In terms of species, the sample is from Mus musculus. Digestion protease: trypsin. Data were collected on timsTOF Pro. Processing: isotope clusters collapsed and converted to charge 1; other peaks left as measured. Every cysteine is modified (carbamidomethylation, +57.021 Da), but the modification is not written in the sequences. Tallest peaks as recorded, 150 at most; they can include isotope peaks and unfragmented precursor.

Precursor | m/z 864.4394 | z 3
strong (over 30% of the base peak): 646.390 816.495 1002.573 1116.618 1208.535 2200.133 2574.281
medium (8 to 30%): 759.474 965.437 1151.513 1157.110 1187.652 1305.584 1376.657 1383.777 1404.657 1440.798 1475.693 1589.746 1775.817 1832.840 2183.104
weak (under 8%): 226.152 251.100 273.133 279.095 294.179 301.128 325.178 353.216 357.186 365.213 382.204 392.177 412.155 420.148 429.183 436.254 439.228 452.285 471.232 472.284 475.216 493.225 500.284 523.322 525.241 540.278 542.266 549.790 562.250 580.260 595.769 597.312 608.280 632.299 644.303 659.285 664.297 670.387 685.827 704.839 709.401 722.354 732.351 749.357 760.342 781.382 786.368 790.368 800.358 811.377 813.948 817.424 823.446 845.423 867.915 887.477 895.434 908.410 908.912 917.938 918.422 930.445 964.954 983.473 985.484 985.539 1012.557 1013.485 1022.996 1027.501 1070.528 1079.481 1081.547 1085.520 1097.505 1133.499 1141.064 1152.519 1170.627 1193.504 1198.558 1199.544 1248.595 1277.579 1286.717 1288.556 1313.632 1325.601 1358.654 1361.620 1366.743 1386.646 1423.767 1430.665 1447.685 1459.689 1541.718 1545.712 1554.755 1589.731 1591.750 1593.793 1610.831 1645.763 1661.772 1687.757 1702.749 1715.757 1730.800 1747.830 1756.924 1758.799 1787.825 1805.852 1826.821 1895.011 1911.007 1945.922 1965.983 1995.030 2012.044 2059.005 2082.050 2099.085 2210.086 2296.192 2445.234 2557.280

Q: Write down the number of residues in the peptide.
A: It has 23 residues.

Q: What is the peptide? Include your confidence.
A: DYITSTHFWGPVANWGLPLAAFK [0.99]

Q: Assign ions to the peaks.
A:
  251.100 a(2)
  273.133 int. NW-CO
  279.095 b(2)
  294.179 y(2)
  301.128 int. NW
  353.216 int. PLAA
  365.213 y(3)
  392.177 b(3)
  436.254 y(4)
  471.232 int. VANW
  475.216 b(4)-H2O
  493.225 b(4)
  500.284 int. PLAAF
  562.250 b(5)-H2O
  580.260 b(5)
  595.769 b(10)-H2O^2
  646.390 y(6)
  759.474 y(7)
  786.368 b(14)-H2O^2
  800.358 b(7)-H2O
  813.948 y(15)^2
  816.495 y(8)
  887.477 y(16)^2
  908.410 b(16)-NH3^2
  908.912 b(16)-NH3^2+i
  964.954 b(17)-NH3^2
  965.437 b(8)
  985.539 y(9)-NH3
  1002.573 y(9)
  1013.485 b(18)-NH3^2
  1116.618 y(10)
  1133.499 b(9)-H2O
  1141.064 b(21)-NH3^2
  1151.513 b(9)
  1152.519 b(9)+i
  1157.110 y(21)^2
  1170.627 y(11)-NH3
  1187.652 y(11)
  1208.535 b(10)
  1286.717 y(12)
  1305.584 b(11)
  1366.743 y(13)-NH3
  1376.657 a(12)
  1383.777 y(13)
  1386.646 b(12)-H2O
  1404.657 b(12)
  1423.767 y(14)-NH3
  1440.798 y(14)
  1475.693 b(13)
  1589.731 b(14)
  1747.830 a(15)
  1756.924 y(16)-NH3
  1758.799 b(15)-NH3
  1775.817 b(15)
  1832.840 b(16)
  1911.007 y(17)
  1945.922 b(17)
  1995.030 y(18)-NH3
  2012.044 y(18)
  2082.050 y(19)-NH3
  2099.085 y(19)
  2183.104 y(20)-NH3
  2200.133 y(20)
  2210.086 b(20)-NH3
  2296.192 y(21)-NH3

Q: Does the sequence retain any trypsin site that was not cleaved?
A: It has none.